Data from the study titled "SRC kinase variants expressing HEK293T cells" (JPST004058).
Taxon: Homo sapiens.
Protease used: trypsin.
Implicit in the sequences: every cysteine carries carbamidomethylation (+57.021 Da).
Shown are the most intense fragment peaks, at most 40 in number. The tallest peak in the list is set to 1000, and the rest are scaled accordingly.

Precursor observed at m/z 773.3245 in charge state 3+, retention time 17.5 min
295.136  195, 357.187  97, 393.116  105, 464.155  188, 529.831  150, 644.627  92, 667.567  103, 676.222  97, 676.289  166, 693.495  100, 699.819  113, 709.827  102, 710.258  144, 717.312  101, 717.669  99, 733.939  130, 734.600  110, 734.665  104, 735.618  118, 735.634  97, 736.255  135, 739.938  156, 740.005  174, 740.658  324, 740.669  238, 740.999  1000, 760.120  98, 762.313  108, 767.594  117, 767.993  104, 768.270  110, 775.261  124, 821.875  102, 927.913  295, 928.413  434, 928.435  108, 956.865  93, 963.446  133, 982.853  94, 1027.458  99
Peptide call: S(+79.97)PQAPDPEEEENRDSQQPGK, probability 0.60
Explained peaks:
295.136  195 "b3-98", 357.187  97 "n/a", 393.116  105 "b3", 464.155  188 "b4", 529.831  150 "n/a", 644.627  92 "n/a", 667.567  103 "n/a", 676.222  97 "b6", 676.289  166 "n/a", 693.495  100 "n/a", 699.819  113 "y12-18^2", 709.827  102 "n/a", 710.258  144 "n/a", 717.312  101 "n/a", 717.669  99 "n/a", 733.939  130 "n/a", 734.600  110 "n/a", 734.665  104 "n/a", 735.618  118 "n/a", 735.634  97 "n/a", 736.255  135 "n/a", 739.938  156 "n/a", 740.005  174 "n/a", 740.658  324 "n/a", 740.669  238 "prec-98^3", 740.999  1000 "n/a", 760.120  98 "n/a", 762.313  108 "n/a", 767.594  117 "n/a", 767.993  104 "n/a", 768.270  110 "n/a", 775.261  124 "n/a", 821.875  102 "y14^2", 927.913  295 "y16^2", 928.413  434 "y16^2 iso1", 928.435  108 "n/a", 956.865  93 "n/a", 963.446  133 "y17^2", 982.853  94 "n/a", 1027.458  99 "y18^2"